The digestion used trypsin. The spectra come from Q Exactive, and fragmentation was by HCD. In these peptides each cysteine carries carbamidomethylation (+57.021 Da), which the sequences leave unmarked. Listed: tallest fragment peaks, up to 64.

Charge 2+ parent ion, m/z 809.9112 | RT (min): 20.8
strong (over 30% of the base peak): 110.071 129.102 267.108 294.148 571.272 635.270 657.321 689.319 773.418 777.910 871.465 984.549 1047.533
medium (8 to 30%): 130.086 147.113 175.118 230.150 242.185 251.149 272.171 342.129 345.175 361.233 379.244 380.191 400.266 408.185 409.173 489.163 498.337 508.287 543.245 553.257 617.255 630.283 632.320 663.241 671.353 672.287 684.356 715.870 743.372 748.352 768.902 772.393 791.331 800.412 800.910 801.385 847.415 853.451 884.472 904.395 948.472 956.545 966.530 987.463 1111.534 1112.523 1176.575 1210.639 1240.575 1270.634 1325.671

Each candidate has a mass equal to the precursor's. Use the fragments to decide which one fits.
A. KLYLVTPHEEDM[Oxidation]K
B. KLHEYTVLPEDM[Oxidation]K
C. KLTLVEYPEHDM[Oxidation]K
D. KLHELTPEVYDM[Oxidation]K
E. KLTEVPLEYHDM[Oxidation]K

KLHEYTVLPEDM[Oxidation]K, labeled B. Matched fragment ions of the b and y series: 7 for A, 19 for B, 7 for C, 11 for D and 7 for E.

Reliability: 0.99
Fragment ions:
immonium H: 110.07
y1-H2O: 129.10
y1-NH3: 130.09
y1: 147.11
y2-CH4SO: 230.15
b2: 242.19
int LH: 251.15
int HE: 267.11
y2: 294.15
int PED: 342.13
y3-CH4SO: 345.18
b3-H2O: 361.23
b3: 379.24
int LHE: 380.19
y3: 409.17
int PEDM[Oxidation]: 489.16
b4: 508.29
y5-CH4SO: 571.27
y5-H2O: 617.26
y5: 635.27
y11-CH4SO++: 657.32
b5: 671.35
y6-CH4SO: 684.36
y11++: 689.32
y6: 748.35
b6: 772.39
precursor-CH4SO++: 777.91
precursor-H2O++: 800.91
y7: 847.42
b7-H2O: 853.45
b7: 871.47
y8-CH4SO: 884.47
y8: 948.47
b8-H2O: 966.53
b8: 984.55
y9-CH4SO: 1047.53
y9: 1111.53
y10-CH4SO: 1176.58
b10: 1210.64
y10: 1240.58
b11: 1325.67